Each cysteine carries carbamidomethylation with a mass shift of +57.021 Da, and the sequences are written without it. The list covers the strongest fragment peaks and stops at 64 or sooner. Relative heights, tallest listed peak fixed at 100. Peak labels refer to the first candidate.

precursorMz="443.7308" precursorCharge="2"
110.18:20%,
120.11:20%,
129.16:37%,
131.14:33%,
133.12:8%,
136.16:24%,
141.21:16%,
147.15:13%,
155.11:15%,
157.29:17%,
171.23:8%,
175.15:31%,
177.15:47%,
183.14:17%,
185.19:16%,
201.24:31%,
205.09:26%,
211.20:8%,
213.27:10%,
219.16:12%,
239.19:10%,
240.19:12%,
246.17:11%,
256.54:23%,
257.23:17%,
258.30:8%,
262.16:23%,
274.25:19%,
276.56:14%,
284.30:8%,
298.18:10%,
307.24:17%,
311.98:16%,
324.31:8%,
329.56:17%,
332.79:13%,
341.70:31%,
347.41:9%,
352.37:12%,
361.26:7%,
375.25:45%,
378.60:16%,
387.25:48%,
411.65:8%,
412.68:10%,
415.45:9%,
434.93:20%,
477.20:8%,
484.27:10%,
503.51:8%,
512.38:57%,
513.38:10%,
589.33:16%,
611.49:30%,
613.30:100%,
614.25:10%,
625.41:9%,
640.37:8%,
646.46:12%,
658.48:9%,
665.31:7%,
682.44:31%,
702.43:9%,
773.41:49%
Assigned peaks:
110.18: H immonium
175.15: y1
246.17: a2
262.16: y2
274.25: b2
307.24: y5²⁺
375.25: y3 or b3
387.25: y6²⁺
434.93: p-H2O²⁺
512.38: y4
513.38: y4 13C
613.30: y5
614.25: y5 13C
625.41: b5
773.41: y6
Possible sequences:
- LCTHISR (confidence 99%)
PTMs: only the fixed ones
Formula: C36H63N13O11S
Theoretical neutral mass: 885.4491 Da
Mass error: -2.3 ppm
Explained intensity: 38%
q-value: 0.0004
Organism: Salmonella phage
Precursor neutral mass: 885.447 Da
Stretches of unproven order: H4-I5

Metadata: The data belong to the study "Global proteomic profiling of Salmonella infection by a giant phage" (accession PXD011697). Sample source (organism): Salmonella phage SPN3US. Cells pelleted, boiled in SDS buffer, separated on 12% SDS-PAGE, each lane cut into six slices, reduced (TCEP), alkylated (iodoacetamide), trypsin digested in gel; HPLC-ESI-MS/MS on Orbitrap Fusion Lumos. Conditions of this sample: material: cells; medium: M9CA medium with glucose. The digesting enzyme was trypsin. Mass spectrometer used: Orbitrap Fusion Lumos. Fragments were measured at unit resolution, so match them within 0.5 m/z.